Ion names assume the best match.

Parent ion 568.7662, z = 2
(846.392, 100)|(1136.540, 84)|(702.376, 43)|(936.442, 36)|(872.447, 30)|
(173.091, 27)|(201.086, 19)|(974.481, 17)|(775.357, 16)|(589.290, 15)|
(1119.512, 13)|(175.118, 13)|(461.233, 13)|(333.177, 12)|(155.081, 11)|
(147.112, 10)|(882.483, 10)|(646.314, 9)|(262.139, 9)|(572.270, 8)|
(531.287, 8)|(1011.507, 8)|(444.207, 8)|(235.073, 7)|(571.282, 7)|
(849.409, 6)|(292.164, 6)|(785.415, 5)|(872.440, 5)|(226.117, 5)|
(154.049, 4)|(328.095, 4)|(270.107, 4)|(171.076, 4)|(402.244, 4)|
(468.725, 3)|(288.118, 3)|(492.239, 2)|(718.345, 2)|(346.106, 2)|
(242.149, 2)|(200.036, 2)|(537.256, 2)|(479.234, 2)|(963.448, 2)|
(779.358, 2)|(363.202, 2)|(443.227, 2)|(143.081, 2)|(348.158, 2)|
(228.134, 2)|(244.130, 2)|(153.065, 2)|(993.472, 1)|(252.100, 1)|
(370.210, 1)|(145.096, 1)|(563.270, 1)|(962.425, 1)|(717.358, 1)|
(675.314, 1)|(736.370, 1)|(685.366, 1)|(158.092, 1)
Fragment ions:
- y1, 147.112
- y2, 262.139
- y3, 333.177
- y4, 461.233
- y5, 589.290
- y6, 702.376
- y7, 849.409
- y8, 936.442
- y8(2+), 468.725
- b2, 201.086
- b3, 288.118
- y2-H2O, 244.130
- y4-H2O, 443.227
- y4-NH3, 444.207
- y5-H2O, 571.282
- y5-NH3, 572.270
- y7-CH4SO, 785.415
- y8-CH4SO, 872.440
- b3-H2O, 270.107
- a2, 173.091
- int(SM(ox)L), 348.158
- int(LQQ), 370.210
Peptide: AESM(ox)LQQADK, almost certain, 99%
Chemical formula: C45H77N13O19S | Calculated monoisotopic mass: 1135.5179 Da | Error: -0.1 ppm | Intensity explained: 38% | Source protein: Plastin-3 (PLS3, P13797) | Taxon: Homo sapiens | Measured neutral mass: 1135.518 Da | Stretches of unproven order: A1-E2
Probably co-isolated: YKAEDEVQR, charge 2, m/z 569.28; its peaks: y1 175.118, b2 292.164, b3 363.202, y3 402.244, b4 492.239, y4 531.287, y5 646.314, y6 775.357, y7 846.392, y8 974.481

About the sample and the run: This one is from Homo sapiens. The digesting enzyme was trypsin.